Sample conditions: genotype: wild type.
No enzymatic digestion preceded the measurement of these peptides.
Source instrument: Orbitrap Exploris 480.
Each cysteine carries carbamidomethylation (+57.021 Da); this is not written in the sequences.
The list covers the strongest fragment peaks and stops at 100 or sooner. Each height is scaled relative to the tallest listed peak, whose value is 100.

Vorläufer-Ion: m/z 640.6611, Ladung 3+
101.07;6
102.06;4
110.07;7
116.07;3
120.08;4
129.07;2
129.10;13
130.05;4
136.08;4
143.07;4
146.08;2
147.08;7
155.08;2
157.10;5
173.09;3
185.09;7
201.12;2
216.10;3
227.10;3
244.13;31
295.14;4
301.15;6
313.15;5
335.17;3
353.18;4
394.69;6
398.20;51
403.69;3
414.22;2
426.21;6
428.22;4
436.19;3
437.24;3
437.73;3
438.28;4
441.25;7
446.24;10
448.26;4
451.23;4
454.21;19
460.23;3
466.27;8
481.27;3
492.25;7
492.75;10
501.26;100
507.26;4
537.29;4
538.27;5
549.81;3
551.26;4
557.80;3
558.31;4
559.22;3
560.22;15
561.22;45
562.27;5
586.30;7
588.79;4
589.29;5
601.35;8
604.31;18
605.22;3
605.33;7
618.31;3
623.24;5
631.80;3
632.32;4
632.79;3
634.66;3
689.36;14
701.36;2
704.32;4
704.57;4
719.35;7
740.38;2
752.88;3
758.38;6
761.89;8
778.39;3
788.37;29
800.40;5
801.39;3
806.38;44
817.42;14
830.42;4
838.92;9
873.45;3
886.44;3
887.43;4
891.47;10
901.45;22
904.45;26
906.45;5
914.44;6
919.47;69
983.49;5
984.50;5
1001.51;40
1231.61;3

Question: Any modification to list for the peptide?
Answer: No modifications to list.

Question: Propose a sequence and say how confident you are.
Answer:
- TNTHPPASLPSQKYPGPQ (confidence 99%)

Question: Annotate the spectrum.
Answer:
101.07,Imm-Q
110.07,Imm-H
129.07,y1-H2O
130.05,y1-NH3
136.08,Imm-Y
147.08,y1
155.08,internal PG
157.10,internal PS-CO
185.09,internal PS
201.12,internal SL
216.10,b2
227.10,y2-NH3
244.13,y2
295.14,internal PSQ-H2O
301.15,y3
313.15,internal PSQ
353.18,internal PPAS
394.69,b8-H2O^2
398.20,y4
403.69,b8^2
426.21,a4
436.19,b4-H2O
441.25,internal PSQK
446.24,internal KYPG
451.23,b9-H2O^2
454.21,b4
460.23,b9^2
466.27,internal PPASL
492.25,y9-H2O^2
492.75,y9-NH3^2
501.26,y9^2
507.26,internal SQKY
551.26,b5
557.80,y10^2
604.31,internal PSQKY
634.66,prec-H2O^3
689.36,y6
701.36,internal PSQKYP
719.35,b7
752.88,b14-H2O^2
761.89,b14^2
778.39,a8
788.37,b8-H2O
800.40,y7-NH3
806.38,b8
817.42,y7
830.42,b16-NH3^2
838.92,b16^2
886.44,y8-H2O
891.47,a9
901.45,b9-H2O
904.45,y8
919.47,b9
983.49,y9-H2O
984.50,y9-H2O 13C
1001.51,y9
1231.61,b12

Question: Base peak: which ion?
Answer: The peak at m/z 501.26 belongs to y9^2, i.e. the last 9 residues (PSQKYPGPQ), charge 2+.

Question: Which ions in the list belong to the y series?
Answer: y1, y2, y3, y4, y6, y7, y8, y9 and y10.

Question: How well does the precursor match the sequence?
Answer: The mass error is +4.0 ppm, as the calculated m/z is 640.6585.